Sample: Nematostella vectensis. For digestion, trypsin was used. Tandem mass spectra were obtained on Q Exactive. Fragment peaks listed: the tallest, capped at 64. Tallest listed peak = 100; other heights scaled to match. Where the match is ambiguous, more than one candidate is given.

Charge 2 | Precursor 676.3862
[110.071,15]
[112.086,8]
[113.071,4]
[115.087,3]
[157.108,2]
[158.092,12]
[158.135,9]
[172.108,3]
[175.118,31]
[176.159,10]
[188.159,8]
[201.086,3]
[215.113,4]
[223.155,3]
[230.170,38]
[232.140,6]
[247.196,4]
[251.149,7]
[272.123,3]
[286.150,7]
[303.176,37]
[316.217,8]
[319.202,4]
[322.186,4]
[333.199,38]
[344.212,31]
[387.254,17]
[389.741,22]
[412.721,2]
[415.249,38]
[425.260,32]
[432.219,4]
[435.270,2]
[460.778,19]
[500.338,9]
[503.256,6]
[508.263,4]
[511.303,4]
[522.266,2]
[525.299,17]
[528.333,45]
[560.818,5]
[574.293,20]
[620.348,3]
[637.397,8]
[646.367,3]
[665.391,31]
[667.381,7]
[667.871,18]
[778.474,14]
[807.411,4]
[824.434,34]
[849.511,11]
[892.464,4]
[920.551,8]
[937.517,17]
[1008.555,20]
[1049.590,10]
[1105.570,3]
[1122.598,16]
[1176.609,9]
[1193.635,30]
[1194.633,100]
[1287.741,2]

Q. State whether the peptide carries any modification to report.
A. Yes. Reportable: a TMT 6/10/11-plex tag on the N-terminus.

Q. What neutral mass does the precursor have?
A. That works out to 1350.758 Da: (m/z − 1.00728) × 2.

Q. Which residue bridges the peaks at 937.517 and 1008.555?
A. Delta = 71.038; match: alanine (A) (residue mass 71.037).

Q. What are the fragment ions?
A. 110.071 H immonium; 112.086 R-NH3 immonium; 157.108 y1-H2O; 158.092 y1-NH3; 175.118 y1; 201.086 AE internal; 215.113 y2-NH3; 223.155 LH-CO internal; 230.170 tag ion; 232.140 y2; 251.149 LH internal; 272.123 AAE internal; 286.150 y3-NH3; 303.176 y3; 316.217 a1; 322.186 ALH internal; 344.212 b1; 387.254 a2; 389.741 b5²⁺; 412.721 y8²⁺; 415.249 b2; 425.260 b6²⁺; 432.219 y4; 435.270 ALHL internal; 460.778 b7²⁺; 500.338 a3; 503.256 y5; 511.303 b3-NH3; 525.299 b8²⁺; 528.333 b3; 560.818 b9²⁺; 574.293 y6; 637.397 a4; 665.391 b4; 667.381 parent-H2O²⁺; 667.871 parent-NH3²⁺; 778.474 b5; 807.411 y8-NH3; 824.434 y8; 849.511 b6; 920.551 b7; 937.517 y9; 1008.555 y10; 1049.590 b8

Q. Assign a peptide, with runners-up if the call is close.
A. (+229.16)-NALHLAAEAGR [99%]